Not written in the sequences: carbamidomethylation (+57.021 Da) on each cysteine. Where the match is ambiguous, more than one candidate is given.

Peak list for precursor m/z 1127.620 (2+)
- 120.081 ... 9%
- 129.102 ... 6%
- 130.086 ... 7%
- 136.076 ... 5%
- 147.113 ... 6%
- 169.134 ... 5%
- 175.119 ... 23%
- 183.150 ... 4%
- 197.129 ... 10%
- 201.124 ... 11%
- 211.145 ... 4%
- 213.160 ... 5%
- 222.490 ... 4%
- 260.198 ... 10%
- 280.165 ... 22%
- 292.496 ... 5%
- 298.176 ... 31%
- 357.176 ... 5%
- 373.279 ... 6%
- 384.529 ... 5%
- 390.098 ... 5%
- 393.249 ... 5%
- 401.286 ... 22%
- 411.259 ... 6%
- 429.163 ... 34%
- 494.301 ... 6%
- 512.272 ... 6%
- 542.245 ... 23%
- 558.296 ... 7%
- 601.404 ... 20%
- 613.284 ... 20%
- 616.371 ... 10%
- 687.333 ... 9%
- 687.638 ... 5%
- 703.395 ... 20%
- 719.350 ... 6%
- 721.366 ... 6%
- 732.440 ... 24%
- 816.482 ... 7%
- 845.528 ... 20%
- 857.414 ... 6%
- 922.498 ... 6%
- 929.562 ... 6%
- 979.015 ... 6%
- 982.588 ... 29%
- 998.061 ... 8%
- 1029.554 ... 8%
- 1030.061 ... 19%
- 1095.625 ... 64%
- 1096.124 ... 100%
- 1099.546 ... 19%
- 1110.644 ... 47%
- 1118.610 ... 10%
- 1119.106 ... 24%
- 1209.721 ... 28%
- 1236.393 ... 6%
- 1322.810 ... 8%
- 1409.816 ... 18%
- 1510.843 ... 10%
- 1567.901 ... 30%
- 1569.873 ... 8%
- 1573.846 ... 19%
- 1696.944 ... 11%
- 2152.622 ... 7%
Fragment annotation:
169.134 a2
175.119 y1
197.129 b2
201.124 internal VT
213.160 internal LV
280.165 b3-H2O
298.176 b3
393.249 b4-H2O
401.286 y3
411.259 b4
494.301 b5-CH4SO
558.296 b5
601.404 y5
687.333 b6
732.440 y6
845.528 y7
922.498 y16 2+
982.588 y8
1029.554 y18 2+
1030.061 y18 2+ isotope
1095.625 p-CH4SO 2+
1096.124 p-CH4SO 2+ isotope
1110.644 y9
1118.610 p-H2O 2+
1119.106 p-NH3 2+
1209.721 y10
1322.810 y11
1409.816 y12
1567.901 y14
1696.944 y15
Candidate: PVTIM[Oxidation]EGTSLVQHLMTVLIR
Probability correct: 99%
Mods: oxidation on M5
Calculated monoisotopic mass: 2253.2225 Da
Intensity explained: 67%
From protein: Rho GTPase-activating protein 22 (ARHGAP22, Q7Z5H3)
Location: 324-343
Residues the ladder does not order: P1-V2, G7-T8, T16-V17

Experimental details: Sample origin: Homo sapiens. Tandem mass spectra were obtained by HCD.